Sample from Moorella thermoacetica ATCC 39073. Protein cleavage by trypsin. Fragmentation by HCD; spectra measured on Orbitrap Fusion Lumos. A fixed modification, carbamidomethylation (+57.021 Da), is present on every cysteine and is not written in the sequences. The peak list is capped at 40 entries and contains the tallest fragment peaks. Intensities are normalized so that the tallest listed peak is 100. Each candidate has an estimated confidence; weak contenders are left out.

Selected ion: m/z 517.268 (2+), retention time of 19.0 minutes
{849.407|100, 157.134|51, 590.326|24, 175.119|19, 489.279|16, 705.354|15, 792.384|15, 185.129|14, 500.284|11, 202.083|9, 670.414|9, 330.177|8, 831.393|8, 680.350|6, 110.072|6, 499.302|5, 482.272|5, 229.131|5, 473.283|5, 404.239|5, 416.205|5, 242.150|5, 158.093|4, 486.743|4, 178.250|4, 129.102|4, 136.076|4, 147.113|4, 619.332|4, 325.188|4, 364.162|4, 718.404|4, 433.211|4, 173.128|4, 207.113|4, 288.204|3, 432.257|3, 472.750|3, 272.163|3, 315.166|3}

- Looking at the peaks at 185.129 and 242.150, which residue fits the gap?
  The gap equals 57.021 and corresponds to glycine (G), which has a residue mass of 57.021.

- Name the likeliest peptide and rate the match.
  ALGSDTGGSIR
Certainty: 99%
Other possibilities: none

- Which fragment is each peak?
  {"849.407": "y9", "157.134": "a2", "590.326": "y6", "175.119": "y1", "489.279": "y5", "705.354": "y7", "792.384": "y8", "185.129": "b2", "202.083": "int. GGS", "831.393": "y9-H2O", "416.205": "y9-H2O 2+", "242.150": "b3", "158.093": "y1-NH3", "288.204": "y2", "432.257": "y4", "315.166": "int. GGSI"}

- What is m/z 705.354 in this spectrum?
  m/z 705.354 is due to y7, that is, the last 7 residues (DTGGSIR), charge 1+.